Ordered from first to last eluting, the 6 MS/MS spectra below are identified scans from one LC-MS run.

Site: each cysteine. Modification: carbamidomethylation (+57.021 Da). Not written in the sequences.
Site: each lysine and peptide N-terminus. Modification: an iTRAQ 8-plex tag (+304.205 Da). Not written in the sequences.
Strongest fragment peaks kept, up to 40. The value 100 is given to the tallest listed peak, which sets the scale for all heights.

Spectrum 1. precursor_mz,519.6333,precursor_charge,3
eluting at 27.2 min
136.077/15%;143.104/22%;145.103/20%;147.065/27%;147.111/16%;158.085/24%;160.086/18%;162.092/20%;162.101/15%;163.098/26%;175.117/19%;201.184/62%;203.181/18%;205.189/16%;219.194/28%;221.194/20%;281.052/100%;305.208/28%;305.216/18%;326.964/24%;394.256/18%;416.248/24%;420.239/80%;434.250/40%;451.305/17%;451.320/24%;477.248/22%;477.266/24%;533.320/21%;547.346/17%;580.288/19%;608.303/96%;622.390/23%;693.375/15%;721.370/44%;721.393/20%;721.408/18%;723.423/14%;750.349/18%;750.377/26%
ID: DLCGVVASK
Match confidence: 0.90
Matched peaks: {"420.239": "b1", "451.320": "y1", "533.320": "b2", "750.377": "b4"}

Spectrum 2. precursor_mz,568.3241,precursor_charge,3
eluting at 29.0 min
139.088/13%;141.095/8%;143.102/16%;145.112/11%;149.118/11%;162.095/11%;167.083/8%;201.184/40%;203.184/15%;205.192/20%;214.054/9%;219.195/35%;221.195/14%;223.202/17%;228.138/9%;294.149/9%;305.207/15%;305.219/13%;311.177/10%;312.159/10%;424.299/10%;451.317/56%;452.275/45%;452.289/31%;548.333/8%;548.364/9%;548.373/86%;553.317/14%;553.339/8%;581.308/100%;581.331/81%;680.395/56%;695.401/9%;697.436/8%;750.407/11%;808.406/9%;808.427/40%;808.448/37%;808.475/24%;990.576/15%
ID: FEVQVTM(ox)PK
Match confidence: 0.99
Matched peaks: {"451.317": "y1", "452.275": "b1", "548.373": "y2", "553.317": "y7-NH3^2", "553.339": "a2", "581.331": "b2", "680.395": "b3", "695.401": "y3", "808.448": "b4"}

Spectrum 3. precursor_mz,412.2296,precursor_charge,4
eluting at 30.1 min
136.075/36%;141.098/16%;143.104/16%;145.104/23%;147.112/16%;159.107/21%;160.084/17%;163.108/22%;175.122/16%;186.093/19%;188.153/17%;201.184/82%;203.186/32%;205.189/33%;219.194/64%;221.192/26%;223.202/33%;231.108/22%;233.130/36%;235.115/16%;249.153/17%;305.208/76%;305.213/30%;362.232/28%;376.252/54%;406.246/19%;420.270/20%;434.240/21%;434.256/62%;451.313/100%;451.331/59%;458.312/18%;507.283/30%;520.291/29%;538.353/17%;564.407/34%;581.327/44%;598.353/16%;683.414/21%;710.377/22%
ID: AMIENFNAK
Match confidence: 0.90
Matched peaks: {"305.213": "tag ion", "376.252": "b1", "451.313": "y1", "507.283": "b2"}

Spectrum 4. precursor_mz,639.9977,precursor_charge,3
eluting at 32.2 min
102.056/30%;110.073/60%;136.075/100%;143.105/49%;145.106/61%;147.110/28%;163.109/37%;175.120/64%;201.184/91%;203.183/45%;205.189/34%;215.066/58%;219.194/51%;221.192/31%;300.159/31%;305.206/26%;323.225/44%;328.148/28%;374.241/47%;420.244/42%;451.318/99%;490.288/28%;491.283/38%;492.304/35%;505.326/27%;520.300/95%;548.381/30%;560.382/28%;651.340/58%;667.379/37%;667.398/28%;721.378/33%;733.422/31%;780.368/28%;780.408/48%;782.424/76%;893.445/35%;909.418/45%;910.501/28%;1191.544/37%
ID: SQMEEVQDELIHR
Match confidence: 0.90
Matched peaks: {"102.056": "imm. E", "110.073": "imm. H", "175.120": "y1", "492.304": "a2", "520.300": "b2", "651.340": "b3", "667.398": "y5", "782.424": "y6", "893.445": "y7-NH3", "909.418": "b5"}

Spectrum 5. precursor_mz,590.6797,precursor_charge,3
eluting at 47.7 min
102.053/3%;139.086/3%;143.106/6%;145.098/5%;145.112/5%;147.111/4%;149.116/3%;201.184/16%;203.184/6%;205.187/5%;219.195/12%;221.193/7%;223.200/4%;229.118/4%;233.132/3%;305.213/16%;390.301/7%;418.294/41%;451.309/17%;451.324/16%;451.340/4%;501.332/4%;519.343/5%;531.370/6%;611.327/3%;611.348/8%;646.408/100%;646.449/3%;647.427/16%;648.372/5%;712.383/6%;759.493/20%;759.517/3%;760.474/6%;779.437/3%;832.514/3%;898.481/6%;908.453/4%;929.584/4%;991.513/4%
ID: ILDILGETCK
Match confidence: 0.99
Matched peaks: {"102.053": "imm. E", "229.118": "int. LD", "305.213": "tag ion", "390.301": "a1", "418.294": "b1", "451.324": "y1", "531.370": "b2", "611.327": "y8-H2O^2", "611.348": "y2", "646.408": "b3", "712.383": "y3", "759.493": "b4", "929.584": "b6"}

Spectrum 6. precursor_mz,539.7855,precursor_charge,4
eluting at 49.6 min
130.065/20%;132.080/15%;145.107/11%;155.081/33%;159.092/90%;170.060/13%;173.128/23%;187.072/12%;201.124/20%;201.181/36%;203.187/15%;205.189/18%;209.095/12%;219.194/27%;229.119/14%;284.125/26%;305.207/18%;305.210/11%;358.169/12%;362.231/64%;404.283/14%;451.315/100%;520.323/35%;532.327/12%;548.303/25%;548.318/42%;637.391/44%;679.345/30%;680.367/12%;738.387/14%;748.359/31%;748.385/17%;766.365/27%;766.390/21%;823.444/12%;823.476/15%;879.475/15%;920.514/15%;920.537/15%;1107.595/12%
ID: GWMSILDEPGEWK
Match confidence: 0.99
Matched peaks: {"155.081": "int. PG", "159.092": "imm. W", "173.128": "int. SI-CO", "187.072": "int. GE", "201.124": "int. SI", "229.119": "int. LD", "284.125": "int. EPG", "362.231": "b1", "451.315": "y1", "520.323": "a2", "548.318": "b2", "637.391": "y2", "679.345": "b3", "748.385": "b4-H2O", "766.390": "b4", "823.476": "y4", "879.475": "b5", "920.514": "y5", "1107.595": "b7"}

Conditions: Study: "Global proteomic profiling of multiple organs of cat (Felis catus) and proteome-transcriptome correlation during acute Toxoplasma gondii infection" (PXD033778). Derived from Felis catus. Sample details: time: 7 days post-infection. The digest was prepared with trypsin. MS used: TripleTOF 5600.